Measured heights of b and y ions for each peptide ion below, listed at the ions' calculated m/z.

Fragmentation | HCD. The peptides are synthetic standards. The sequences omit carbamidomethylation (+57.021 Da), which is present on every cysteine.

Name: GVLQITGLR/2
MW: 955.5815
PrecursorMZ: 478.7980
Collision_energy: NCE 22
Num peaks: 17
157.097 210 b2
175.119 50 y1
270.181 250 b3
288.203 30 y2
344.211 130 y6++
345.224 240 y3
398.240 160 b4
400.753 999 y7++
446.272 529 y4
450.287 10 y8++
511.324 130 b5
559.356 749 y5
612.372 70 b6
669.393 20 b7
687.415 629 y6
782.477 20 b8
800.499 350 y7

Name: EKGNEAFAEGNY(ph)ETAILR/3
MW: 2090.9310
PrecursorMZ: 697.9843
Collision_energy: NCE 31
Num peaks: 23
175.119 410 y1
258.145 40 b2
288.203 609 y2
401.287 589 y3
429.209 50 b4
472.324 619 y4
530.247 190 y8++
558.252 60 b5
558.758 310 y9++
573.372 999 y5
623.279 60 y10++
629.289 270 b6
702.414 859 y6
776.357 350 b7
847.394 330 b8
889.393 50 y15++
945.444 779 y7
959.417 60 b17++
976.437 270 b9
1033.458 50 b10
1059.487 170 y8
1116.509 679 y9
1245.551 60 y10

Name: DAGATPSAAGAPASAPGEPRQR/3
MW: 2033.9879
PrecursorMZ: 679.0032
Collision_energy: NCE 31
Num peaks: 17
187.071 50 b2
244.093 150 b3
315.130 100 b4
416.178 100 b5
556.331 40 y4
583.307 100 y11++
618.826 20 y12++
647.337 110 y13++
682.855 120 y14++
718.374 80 y15++
761.890 110 y16++
810.416 999 y17++
839.448 30 y7
860.940 160 y18++
896.458 10 y19++
924.969 40 y20++
1165.607 10 y11

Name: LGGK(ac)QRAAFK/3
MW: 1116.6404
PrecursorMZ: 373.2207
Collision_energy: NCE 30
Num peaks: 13
147.113 300 y1
171.113 70 b2
228.134 30 b3
294.181 190 y2
360.711 20 y6++
365.218 40 y3
436.255 20 y4
445.764 60 y7++
474.275 220 y8++
502.785 999 y9++
592.357 40 y5
720.415 110 y6
890.521 10 y7

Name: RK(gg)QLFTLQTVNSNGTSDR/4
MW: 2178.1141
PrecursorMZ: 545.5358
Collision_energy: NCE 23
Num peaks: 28
175.119 90 y1
239.616 40 y4++
264.156 70 b3++
290.146 40 y2
320.698 130 b4++
325.149 50 y6++
377.178 609 y3
377.221 70 b8+++
394.232 310 b5++
410.903 50 b9+++
425.686 140 y8++
444.756 340 b6++
478.226 270 y4
501.298 400 b7++
535.247 949 y5
565.327 529 b8++
589.773 100 y11++
615.851 999 b9++
640.389 200 b4
649.290 250 y6
665.385 440 b10++
722.407 250 b11++
736.322 270 y7
765.923 300 b12++
787.457 240 b5
850.365 500 y8
888.505 230 b6
1001.589 110 b7